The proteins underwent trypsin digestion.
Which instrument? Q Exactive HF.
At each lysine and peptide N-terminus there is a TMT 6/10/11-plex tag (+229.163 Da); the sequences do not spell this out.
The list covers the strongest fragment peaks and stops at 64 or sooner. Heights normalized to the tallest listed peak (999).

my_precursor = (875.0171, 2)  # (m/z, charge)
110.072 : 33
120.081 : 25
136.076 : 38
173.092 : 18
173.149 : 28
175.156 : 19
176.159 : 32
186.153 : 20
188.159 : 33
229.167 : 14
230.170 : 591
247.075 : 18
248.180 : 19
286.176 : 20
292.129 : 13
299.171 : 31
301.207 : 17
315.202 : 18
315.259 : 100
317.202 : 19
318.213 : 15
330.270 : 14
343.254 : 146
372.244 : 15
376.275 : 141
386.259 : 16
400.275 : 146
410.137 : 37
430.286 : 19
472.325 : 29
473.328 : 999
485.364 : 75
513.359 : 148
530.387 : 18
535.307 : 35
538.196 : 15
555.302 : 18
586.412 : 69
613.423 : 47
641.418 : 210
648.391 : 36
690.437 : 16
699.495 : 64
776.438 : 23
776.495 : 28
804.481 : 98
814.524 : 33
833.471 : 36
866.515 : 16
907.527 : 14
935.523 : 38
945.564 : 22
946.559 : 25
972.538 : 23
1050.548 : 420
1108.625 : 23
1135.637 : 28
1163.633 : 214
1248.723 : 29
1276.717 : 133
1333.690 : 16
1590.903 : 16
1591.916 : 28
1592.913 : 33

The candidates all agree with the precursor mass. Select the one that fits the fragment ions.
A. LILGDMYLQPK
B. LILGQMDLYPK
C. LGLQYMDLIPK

LGLQYMDLIPK (C).

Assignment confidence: near certain, 99%
Labelled peaks:
Imm-Y: 136.076
tag ion: 230.170
int(MD): 247.075
int(QY): 292.129
int(GLQ): 299.171
a1: 315.259
b1: 343.254
y1: 376.275
b2: 400.275
int(YMD): 410.137
y2: 473.328
a3: 485.364
b3: 513.359
int(QYMD): 538.196
y3: 586.412
a4: 613.423
b4: 641.418
y4: 699.495
b5: 804.481
y5: 814.524
precursor-NH3++: 866.515
a6: 907.527
b6: 935.523
y6: 945.564
y6 13C: 946.559
b7: 1050.548
y7: 1108.625
a8: 1135.637
b8: 1163.633
a9: 1248.723
b9: 1276.717